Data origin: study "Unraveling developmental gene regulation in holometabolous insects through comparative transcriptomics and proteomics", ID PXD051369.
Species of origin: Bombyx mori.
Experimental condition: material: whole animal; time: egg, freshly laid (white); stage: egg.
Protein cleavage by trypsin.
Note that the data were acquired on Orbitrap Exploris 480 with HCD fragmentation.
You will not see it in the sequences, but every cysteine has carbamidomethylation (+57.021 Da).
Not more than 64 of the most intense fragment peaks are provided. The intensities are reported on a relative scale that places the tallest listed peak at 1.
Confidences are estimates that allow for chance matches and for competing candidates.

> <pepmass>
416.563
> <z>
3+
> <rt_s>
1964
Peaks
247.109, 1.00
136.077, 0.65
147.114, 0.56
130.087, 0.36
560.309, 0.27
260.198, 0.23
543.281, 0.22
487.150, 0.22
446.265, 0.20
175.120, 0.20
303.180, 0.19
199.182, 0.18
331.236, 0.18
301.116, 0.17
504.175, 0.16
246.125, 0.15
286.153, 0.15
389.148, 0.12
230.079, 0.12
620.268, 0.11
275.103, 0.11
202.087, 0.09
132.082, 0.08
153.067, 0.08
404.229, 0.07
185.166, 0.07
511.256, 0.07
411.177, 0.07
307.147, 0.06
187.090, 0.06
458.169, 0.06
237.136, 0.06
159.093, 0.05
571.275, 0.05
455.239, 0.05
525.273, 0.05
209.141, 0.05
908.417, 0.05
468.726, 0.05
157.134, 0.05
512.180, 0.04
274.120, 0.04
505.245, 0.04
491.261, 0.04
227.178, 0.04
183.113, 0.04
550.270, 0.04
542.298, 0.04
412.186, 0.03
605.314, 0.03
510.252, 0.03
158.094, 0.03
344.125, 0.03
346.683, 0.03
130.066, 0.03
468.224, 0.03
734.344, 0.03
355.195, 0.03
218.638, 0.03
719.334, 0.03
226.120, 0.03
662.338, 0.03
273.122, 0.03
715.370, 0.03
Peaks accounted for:
130.087 y1-NH3
147.114 y1
199.182 a2
227.178 b2
307.147 y2
511.256 y8(2+)
550.270 y4
908.417 y7
Call: LILDDKKDCK
Conf.: very high
Intensity explained: 18%
Cleavages seen: 5 of 9
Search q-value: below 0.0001
Measured neutral mass: 1246.667 Da
Stretches of unproven order: D4-K6, K7-D8